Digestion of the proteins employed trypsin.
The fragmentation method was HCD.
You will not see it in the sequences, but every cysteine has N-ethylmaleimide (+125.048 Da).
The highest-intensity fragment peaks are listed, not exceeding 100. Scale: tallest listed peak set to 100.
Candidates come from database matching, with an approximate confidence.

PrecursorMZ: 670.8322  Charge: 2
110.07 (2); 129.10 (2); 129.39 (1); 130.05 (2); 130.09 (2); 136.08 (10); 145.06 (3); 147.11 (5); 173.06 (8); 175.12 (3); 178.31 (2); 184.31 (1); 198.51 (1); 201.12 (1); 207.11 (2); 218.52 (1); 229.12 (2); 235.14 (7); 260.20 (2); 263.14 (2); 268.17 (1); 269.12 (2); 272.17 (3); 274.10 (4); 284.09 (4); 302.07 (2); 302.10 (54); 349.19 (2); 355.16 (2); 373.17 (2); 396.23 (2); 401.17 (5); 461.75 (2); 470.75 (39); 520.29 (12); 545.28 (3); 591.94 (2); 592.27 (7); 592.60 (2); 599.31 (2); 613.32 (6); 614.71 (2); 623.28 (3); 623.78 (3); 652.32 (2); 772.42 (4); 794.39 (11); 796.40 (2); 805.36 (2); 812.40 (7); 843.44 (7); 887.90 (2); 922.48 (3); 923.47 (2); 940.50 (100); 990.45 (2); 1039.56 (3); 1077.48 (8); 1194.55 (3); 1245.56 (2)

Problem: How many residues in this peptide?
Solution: Length: 12 residues.

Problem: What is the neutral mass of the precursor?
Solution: The value is 1339.650 Da, the product of (m/z − 1.00728) and 2.

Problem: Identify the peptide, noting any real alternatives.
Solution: DGEVPAARPWDK
Est. probability: 99%

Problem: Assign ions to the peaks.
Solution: 129.10 y1-H2O | 130.09 y1-NH3 | 145.06 a2 | 147.11 y1 | 173.06 b2 | 201.12 internal-EV-CO | 229.12 internal-EV | 268.17 internal-VPA | 274.10 a3 | 284.09 b3-H2O | 302.10 b3 | 373.17 a4 | 396.23 internal-PAAR | 401.17 b4 | 461.75 y8-H2O²⁺ | 470.75 y8²⁺ | 520.29 y9²⁺ | 613.32 y11²⁺ | 772.42 y6 | 796.40 b8 | 843.44 y7 | 922.48 y8-H2O | 923.47 y8-NH3 | 940.50 y8 | 1039.56 y9 | 1194.55 b11